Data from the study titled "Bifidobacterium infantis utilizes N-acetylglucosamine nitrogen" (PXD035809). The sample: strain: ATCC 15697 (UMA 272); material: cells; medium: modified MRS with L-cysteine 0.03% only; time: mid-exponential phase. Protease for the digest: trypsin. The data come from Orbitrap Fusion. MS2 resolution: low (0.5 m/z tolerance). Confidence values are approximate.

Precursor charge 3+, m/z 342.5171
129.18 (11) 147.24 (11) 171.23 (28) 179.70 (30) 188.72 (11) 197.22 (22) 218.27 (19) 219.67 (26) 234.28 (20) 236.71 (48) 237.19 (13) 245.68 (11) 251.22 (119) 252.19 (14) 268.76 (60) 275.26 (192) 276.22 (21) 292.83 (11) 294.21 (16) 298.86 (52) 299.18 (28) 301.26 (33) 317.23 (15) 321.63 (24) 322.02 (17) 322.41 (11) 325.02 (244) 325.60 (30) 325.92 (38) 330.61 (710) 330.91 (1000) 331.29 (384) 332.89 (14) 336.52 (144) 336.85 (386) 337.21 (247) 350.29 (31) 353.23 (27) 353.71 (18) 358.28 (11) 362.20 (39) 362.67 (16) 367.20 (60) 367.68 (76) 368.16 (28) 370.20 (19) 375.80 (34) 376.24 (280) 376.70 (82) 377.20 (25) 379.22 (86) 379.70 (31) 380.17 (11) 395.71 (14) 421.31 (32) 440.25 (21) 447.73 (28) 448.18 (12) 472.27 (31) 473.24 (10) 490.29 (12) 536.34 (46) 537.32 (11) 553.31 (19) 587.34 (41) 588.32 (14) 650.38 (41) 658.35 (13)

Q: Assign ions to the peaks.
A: {"275.26": "y3", "376.24": "y4", "251.22": "b2", "350.29": "b3", "421.31": "b4", "536.34": "b5", "268.76": "b5(2+)", "650.38": "b6", "440.25": "b9(2+)", "472.27": "y5-H2O", "587.34": "y6-H2O", "379.22": "y8-H2O(2+)", "336.85": "precursor-H2O(3+)", "473.24": "y5-H2O M+1", "537.32": "b5 M+1", "588.32": "y6-H2O M+1"}

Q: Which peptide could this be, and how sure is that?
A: LHVADNTGAK
Confidence: 99%
Other candidates: none close

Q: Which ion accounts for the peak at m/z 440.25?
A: m/z 440.25 = b9(2+); the first 9 residues (LHVADNTGA), charge 2+.